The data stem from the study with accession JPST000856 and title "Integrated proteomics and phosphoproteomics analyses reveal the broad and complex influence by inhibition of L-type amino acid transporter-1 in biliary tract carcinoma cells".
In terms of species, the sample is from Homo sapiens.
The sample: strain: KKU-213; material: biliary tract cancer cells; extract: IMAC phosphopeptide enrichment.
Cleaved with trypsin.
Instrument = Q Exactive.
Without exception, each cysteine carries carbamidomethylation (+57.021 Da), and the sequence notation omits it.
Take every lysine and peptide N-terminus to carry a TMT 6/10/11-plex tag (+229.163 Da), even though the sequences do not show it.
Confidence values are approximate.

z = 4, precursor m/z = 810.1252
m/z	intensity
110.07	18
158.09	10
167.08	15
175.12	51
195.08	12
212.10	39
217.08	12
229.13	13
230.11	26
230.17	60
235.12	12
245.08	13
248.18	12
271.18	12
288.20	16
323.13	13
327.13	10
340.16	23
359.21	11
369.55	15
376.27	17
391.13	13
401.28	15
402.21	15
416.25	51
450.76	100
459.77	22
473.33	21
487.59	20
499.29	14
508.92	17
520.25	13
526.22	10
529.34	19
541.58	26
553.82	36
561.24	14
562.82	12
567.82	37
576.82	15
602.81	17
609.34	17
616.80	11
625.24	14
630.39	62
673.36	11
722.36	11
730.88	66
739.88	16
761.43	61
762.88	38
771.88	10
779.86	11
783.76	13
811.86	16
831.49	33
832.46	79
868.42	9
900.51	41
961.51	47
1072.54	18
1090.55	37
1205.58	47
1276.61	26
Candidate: EKDS[Phospho]PHM[Oxidation]QDPNQADEEAMTQIIR, probability 0.90
Modified residues: phosphorylation on S4 and oxidation on M7
Calculated mass: 3236.4885 Da
Mass error: -5.2 ppm
Explained intensity: 72%
Cleavages seen: 15 of 22
Protein match: Nuclear transcription factor Y subunit alpha (NFYA, P23511)
Location: 323-345
Measured neutral mass: 3236.472 Da
Residues whose order the peaks leave open: K2-D3, S4-H6, M7-D9, P10-Q12
Assigned peaks: 110.07 H immonium; 158.09 y1-NH3; 175.12 y1; 212.10 internal-PN; 217.08 internal-DE-CO; 230.11 internal-TQ; 230.17 intact tag; 235.12 internal-PH; 245.08 internal-DE; 271.18 y2-NH3; 288.20 y2; 327.13 internal-DPN; 340.16 internal-PNQ; 359.21 b1; 391.13 internal-M[Oxidation]QD; 401.28 y3; 416.25 b3 2+; 450.76 b4-H3PO4 2+; 499.29 b5-H3PO4 2+; 526.22 internal-PNQAD; 529.34 y4; 541.58 b9 3+; 567.82 b6-H3PO4 2+; 616.80 b6 2+; 625.24 internal-PHM[Oxidation]QD; 630.39 y5; 761.43 y6; 762.88 b9-H3PO4 2+; 811.86 b9 2+; 831.49 b3; 832.46 y7; 868.42 b11-H3PO4 2+; 900.51 b4-H3PO4; 961.51 y8; 1072.54 y9-H2O; 1090.55 y9; 1205.58 y10; 1276.61 y11